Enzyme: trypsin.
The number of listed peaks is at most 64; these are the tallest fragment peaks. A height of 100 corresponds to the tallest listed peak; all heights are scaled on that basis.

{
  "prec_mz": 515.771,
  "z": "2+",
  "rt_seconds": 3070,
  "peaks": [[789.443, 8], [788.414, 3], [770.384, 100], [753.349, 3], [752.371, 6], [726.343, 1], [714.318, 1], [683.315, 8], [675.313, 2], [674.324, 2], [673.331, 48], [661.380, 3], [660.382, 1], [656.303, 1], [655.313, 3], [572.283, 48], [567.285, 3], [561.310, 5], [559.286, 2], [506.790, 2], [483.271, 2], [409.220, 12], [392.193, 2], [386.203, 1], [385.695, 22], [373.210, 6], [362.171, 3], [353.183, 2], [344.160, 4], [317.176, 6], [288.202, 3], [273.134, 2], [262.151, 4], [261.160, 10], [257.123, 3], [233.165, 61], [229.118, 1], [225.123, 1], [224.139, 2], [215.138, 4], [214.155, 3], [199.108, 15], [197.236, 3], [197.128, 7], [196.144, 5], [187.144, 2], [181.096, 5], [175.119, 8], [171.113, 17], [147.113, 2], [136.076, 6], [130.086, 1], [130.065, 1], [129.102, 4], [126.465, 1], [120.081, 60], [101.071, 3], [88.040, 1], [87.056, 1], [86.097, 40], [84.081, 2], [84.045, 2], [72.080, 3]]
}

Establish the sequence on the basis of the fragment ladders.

Precursor m/z 515.771 at 2+ works out to 1029.527 Da neutral mass.

y fragments, read from the C-terminus, starting with one water and one proton (19.018):
y1 175.119: +156.101 = R
y2 262.151: +87.032 = S
y3 409.220: +147.069 = F
y4 572.283: +163.063 = Y
y5 673.331: +101.048 = T
y6 770.384: +97.053 = P
Spacing between the final y ion and MH+: 260.15 = tentatively F + L/I, order unknown

Reading, N- to C-terminus: [260.15 Da]PTYFSR (unresolved stretches are given as masses).

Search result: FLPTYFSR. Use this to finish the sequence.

FL accounts for the 260.15 gap (calc. 260.152).
Whole peptide: calculated 1029.528 Da, measured 1029.527.

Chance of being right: 0.99
Annotated peaks: 175.119 [y1], 262.151 [y2], 409.220 [y3], 572.283 [y4], 673.331 [y5], 770.384 [y6], 385.695 [y6^2], 261.160 [b2], 392.193 [y3-NH3], 656.303 [y5-NH3], 752.371 [y6-H2O], 233.165 [a2], 171.113 [internal-PT-CO], 181.096 [internal-PT-H2O], 199.108 [internal-PT], 344.160 [internal-PTY-H2O], 362.171 [internal-PTY], 86.097 [L/I immonium], 120.081 [F immonium], 136.076 [Y immonium]